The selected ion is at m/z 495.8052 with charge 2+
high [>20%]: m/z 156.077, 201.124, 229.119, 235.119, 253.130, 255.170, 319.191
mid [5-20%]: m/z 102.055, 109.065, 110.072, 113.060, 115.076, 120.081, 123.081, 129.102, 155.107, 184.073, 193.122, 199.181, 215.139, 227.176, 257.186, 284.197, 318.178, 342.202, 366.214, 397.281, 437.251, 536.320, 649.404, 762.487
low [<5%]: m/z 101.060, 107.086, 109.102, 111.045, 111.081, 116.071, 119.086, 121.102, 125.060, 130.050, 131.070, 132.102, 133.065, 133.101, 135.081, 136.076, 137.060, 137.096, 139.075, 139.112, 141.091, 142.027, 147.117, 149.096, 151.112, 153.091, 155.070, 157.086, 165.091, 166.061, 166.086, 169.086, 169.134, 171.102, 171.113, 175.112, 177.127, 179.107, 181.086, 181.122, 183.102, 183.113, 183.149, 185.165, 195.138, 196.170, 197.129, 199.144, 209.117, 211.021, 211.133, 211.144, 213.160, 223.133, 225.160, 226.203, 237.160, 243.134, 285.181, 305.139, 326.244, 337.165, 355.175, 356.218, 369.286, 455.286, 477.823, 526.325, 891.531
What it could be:
1. VEILVALPH, almost certain
Formula: C47H79N11O12
Calculated mass: 989.5910 Da
Mass error: +4.9 ppm
Explained intensity: 60%
Protein's organism: Mus musculus
Observed mass: 989.596 Da
Ions assigned: E immonium at 102.055, H immonium at 110.072, y1 at 156.077, internal VA at 171.113, internal LP-CO at 183.149, internal LV-CO at 185.165, internal IL-CO at 199.181, a2 at 201.124, internal LP at 211.144, internal LV at 213.160, internal EI-CO at 215.139, internal IL at 227.176, b2 at 229.119, y2-H2O at 235.119, internal EI at 243.134, y2 at 253.130, internal LVA at 284.197, internal ILV at 326.244, b3 at 342.202, internal EIL at 356.218, y3 at 366.214, internal ILVA at 397.281, y4 at 437.251, b4 at 455.286, y5 at 536.320, y6 at 649.404, y7 at 762.487, y8 at 891.531

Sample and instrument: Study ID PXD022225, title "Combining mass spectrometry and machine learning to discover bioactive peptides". The biological material was derived from Mus musculus. Sample details: material: brain; strain: C57BL/KS; genotype: Lepr db/+; health: lean control; time: age 15 weeks. Peptides analyzed as is, no protease digest. Precursor fragmentation: HCD.